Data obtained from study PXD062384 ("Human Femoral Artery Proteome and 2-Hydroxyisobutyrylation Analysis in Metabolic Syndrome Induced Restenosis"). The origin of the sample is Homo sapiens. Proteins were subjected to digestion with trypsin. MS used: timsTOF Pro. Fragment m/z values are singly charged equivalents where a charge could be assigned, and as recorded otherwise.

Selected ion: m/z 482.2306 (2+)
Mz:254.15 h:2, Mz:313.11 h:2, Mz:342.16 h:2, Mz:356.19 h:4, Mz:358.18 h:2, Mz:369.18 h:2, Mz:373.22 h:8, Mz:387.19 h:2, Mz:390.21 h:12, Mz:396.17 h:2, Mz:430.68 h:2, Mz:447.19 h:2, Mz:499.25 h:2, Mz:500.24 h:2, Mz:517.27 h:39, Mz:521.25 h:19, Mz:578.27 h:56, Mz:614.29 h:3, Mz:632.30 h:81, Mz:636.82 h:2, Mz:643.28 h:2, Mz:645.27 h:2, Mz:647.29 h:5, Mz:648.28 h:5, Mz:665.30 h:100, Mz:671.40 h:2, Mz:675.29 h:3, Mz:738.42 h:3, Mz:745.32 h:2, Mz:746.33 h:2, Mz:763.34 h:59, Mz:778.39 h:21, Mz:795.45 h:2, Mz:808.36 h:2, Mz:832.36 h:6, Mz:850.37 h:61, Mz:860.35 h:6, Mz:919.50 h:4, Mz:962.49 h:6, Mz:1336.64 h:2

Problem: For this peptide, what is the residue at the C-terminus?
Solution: Arginine, i.e. R.

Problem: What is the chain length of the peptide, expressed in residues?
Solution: Number of residues: 9.

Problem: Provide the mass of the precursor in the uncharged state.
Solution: Computed: 962.447 Da. Method: (m/z − 1.00728) × 2.

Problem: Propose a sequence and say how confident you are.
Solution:
#1 LSMDGSPTR [0.99]

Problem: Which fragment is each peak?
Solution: y3-NH3 (356.19), y3 (373.22), b4 (447.19), y5-NH3 (500.24), y5 (517.27), y6-H2O (614.29), y6 (632.30), y7-H2O (745.32), y7 (763.34), y8-H2O (832.36), y8 (850.37)

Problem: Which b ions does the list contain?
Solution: b4.

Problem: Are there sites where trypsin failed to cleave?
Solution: Zero.